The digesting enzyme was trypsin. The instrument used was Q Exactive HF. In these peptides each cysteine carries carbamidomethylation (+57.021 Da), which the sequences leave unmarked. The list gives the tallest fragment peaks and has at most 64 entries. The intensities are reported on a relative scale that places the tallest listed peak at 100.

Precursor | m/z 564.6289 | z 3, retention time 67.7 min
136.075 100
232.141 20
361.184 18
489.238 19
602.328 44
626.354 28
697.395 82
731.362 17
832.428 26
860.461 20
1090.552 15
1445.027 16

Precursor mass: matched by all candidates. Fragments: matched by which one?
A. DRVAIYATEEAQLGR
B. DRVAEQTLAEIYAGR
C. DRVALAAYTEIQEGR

Pick C, DRVALAAYTEIQEGR.

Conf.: very strong, 99%
Peaks accounted for: imm Y 136.075, b7+ 697.395, y5+ 602.328, b6+ 626.354, y7+ 832.428, y2+ 232.141, b8+ 860.461, y4+ 489.238, y3+ 361.184, y6+ 731.362, b10+ 1090.552